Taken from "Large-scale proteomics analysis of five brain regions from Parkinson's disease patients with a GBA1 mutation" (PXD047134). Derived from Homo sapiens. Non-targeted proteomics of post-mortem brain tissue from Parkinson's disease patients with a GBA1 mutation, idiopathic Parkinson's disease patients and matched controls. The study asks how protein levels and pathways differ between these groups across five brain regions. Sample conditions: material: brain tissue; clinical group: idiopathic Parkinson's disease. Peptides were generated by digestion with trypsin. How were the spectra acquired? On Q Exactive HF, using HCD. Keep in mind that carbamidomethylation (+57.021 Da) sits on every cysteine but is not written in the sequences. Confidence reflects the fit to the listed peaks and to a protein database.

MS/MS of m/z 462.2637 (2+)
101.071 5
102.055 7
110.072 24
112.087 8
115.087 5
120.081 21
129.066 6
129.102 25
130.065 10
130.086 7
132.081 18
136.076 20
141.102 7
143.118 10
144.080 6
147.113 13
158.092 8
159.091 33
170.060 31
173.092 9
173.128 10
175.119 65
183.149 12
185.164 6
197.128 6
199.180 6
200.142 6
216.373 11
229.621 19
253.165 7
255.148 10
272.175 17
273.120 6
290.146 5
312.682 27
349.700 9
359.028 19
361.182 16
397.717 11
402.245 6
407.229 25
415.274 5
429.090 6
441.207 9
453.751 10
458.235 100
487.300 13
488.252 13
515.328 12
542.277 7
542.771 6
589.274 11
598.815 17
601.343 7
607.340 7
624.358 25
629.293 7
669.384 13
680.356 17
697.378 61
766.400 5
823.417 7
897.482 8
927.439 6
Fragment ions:
175.119: y1
159.091: imm. W
312.682: y5^2
624.358: y5
110.072: imm. H
272.175: a2
487.300: y4
453.751: p-NH3^2
112.087: imm. R-NH3
158.092: y1-NH3
607.340: y5-NH3
101.071: imm. Q
Assignment: WLHQALR
Assignment confidence: 95%
Close rivals: n/a
PTMs: none | Formula: C43H66N14O9 | Monoisotopic mass: 922.5137 Da | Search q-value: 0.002 | Protein match: C-terminal-binding protein 1 (CTBP1, Q13363) | Measured neutral mass: 922.513 Da | Specificity: one end was not made by the enzyme